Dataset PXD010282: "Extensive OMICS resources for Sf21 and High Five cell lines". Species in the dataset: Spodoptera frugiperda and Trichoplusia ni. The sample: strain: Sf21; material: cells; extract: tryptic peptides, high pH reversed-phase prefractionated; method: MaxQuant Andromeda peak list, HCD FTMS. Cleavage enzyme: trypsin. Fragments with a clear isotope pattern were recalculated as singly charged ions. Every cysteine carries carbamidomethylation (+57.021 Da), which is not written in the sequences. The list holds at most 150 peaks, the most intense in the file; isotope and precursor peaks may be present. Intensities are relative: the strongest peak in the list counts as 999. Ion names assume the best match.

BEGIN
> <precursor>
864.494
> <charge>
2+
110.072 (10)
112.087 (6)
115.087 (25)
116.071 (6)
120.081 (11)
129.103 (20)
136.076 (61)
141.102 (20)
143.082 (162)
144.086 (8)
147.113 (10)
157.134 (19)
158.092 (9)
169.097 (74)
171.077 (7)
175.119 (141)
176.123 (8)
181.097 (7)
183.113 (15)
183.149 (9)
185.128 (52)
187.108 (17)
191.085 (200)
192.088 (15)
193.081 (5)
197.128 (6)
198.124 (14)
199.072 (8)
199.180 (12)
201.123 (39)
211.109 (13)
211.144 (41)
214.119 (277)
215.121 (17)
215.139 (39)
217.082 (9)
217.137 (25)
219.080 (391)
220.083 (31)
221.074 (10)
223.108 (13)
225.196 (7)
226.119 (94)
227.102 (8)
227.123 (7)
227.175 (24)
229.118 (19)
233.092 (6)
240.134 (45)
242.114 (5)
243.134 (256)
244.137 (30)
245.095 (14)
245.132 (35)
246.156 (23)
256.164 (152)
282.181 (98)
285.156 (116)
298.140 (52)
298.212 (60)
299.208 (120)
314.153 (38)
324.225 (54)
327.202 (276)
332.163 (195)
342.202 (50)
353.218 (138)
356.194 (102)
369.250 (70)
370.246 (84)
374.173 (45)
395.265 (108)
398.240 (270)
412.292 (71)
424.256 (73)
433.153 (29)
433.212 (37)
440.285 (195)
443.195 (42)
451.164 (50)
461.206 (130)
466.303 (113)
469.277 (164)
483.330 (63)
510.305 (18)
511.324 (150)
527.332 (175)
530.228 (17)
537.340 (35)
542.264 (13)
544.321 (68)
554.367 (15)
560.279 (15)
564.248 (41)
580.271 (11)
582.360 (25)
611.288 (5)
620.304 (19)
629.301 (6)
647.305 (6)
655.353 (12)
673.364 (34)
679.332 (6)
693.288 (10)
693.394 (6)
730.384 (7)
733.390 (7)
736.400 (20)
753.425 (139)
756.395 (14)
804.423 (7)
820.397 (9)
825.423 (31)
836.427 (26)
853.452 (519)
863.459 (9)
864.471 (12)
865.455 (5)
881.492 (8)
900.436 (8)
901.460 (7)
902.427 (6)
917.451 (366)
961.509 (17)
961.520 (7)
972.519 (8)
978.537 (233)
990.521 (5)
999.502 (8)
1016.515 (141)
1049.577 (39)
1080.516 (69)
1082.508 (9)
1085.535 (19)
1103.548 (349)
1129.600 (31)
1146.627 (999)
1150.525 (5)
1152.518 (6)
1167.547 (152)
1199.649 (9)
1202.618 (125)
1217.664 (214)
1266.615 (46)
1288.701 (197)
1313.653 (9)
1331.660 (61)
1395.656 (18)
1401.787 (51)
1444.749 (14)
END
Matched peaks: y1 +R 175.119, y2 +A 246.156, y5 +PAL 527.332, y7 +PE 753.425, y8 +Q 881.492, y9 +P 978.537, y10 +A 1049.577, y11 +P 1146.627, y12 +A 1217.664, y13 +A 1288.701, y14 +L 1401.787, b2 +AA 143.082, b3 +A 214.119, b4 +L 327.202, b5 +L 440.285, b6 +A 511.324, b7 +A 582.360, y1-NH3 158.092, y5-NH3 510.305, y7-NH3 736.400, y9-NH3 961.509, y11-NH3 1129.600, y12-H2O 1199.649, a2 115.087, a4 299.208, a5 412.292, a6 483.330, a7 554.367, internal AAP 240.134, internal AAL 256.164, internal PAL 282.181, internal EPA 298.140, internal ALL 298.212, internal LAAP 353.218, internal AALL 369.250, internal PAPQPE 620.304, imm. R-NH3 112.087, b2 M+1 144.086, y1 M+1 176.123, b3 M+1 215.121
Call: AAALLAAPAPQPEPALAR
Certainty: near certain
Other candidates: nothing close
Modifications: none; Calculated mass: 1726.9730 Da; Intensity explained: 43%; Backbone bonds with an ion: 13 of 17; Protein match: Enhancer of mRNA-decapping protein 3 (LOC118265890, A0A9R0CZG8); Species: Spodoptera frugiperda